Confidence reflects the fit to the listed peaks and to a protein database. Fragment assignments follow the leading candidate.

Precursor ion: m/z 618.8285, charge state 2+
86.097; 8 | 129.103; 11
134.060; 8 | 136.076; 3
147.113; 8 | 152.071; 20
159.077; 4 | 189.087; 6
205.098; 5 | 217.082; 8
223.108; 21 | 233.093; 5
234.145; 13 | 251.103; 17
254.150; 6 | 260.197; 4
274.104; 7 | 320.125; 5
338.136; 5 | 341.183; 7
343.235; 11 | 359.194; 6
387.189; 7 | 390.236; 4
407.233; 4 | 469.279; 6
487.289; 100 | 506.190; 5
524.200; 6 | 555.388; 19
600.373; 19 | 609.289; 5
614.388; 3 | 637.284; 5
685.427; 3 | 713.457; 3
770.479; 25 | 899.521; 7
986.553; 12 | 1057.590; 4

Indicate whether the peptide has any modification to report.
Yes. Reportable: acetylation on the N-terminus.

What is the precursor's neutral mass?
Take the m/z, subtract 1.00728, multiply what remains by 2, and you get 1235.642 Da.

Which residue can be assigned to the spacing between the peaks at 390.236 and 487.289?
Gap: 97.053 | Match: proline (P) | Residue mass: 97.053

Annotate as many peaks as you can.
147.113 = y1 | 234.145 = y2 | 390.236 = y4 | 487.289 = y5 | 600.373 = y6 | 129.103 = y1-H2O | 469.279 = y5-H2O | 254.150 = int(PGV) | 341.183 = int(PGVS) | 86.097 = L/I immonium

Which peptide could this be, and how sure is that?
[+42.0106]-NFVSFLPGVSK (confidence 90%)

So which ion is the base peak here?
The annotation at m/z 487.289 is y5, which stands for the last 5 residues (PGVSK), charge 1+.

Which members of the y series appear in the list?
y1, y2, y4, y5 and y6.

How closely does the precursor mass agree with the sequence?
Error -10.2 ppm vs. calculated m/z 618.8348.